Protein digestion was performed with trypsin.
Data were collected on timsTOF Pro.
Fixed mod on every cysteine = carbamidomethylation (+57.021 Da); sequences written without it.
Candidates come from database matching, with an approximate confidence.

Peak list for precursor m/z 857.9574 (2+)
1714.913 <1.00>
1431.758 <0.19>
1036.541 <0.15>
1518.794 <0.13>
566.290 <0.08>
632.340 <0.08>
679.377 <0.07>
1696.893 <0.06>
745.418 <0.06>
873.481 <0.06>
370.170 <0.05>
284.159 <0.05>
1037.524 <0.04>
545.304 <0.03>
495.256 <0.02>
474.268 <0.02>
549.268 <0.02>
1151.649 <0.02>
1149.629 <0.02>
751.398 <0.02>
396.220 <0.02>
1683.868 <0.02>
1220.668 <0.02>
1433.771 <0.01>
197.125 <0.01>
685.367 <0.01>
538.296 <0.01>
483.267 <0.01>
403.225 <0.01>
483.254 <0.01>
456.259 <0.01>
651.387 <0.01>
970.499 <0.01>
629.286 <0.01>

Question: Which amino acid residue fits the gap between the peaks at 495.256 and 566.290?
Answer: The spacing of 71.034 matches alanine (A), whose residue mass is 71.037.

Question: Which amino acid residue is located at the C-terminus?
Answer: Arginine (R).

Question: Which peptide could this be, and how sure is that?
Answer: PVSPNAIYQLSAALDR, 99%

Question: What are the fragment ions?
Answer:
403.225 y3
474.268 y4
545.304 y5
632.340 y6
745.418 y7
873.481 y8
1036.541 y9
1149.629 y10
1220.668 y11
1431.758 y13
1518.794 y14
197.125 b2
284.159 b3
495.256 b5
566.290 b6
679.377 b7
970.499 b9
456.259 y4-H2O
751.398 y14-NH3^2
549.268 b6-NH3
538.296 a6
651.387 a7
1714.913 precursor
370.170 internal SPNA

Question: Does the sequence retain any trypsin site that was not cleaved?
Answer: No site was missed.

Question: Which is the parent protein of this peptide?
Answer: N-acyl-L-amino acid amidohydrolase (CCNA_03347, A0A0H3CEN1), residues 244 to 259.